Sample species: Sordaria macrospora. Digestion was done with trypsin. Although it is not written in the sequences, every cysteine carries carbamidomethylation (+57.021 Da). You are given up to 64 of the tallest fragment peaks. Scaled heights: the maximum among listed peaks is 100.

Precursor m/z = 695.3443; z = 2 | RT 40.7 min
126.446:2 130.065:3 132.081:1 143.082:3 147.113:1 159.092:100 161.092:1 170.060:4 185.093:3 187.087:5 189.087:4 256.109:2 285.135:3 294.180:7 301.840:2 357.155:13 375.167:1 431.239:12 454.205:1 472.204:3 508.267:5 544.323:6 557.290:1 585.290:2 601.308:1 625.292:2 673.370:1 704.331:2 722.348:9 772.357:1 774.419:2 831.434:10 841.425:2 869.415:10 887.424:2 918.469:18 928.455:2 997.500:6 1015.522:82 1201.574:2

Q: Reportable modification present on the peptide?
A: No, there is none to report.

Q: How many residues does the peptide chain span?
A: It has 12 residues.

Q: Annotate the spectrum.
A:
147.11 y1 +K
294.18 y2 +F
431.24 y3 +H
544.32 y4 +I
673.37 y5 +E
774.42 y6 +T
831.43 y7 +G
918.47 y8 +S
1015.52 y9 +P
508.27 y9²⁺
601.31 y10²⁺ +W
189.09 b2 +TS
375.17 b3 +W
997.50 y9-H2O
357.16 b3-H2O
454.21 b4-H2O
161.09 a2
185.09 int. PS
285.14 int. HF
472.20 int. PSGTE
585.29 int. PSGTEI
159.09 immonium W

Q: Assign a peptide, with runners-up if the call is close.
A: TSWPSGTEIHFK, 0.99

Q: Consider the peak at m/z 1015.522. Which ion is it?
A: The peak at m/z 1015.522 is the ion y9, which here means the last 9 residues (PSGTEIHFK), charge 1+.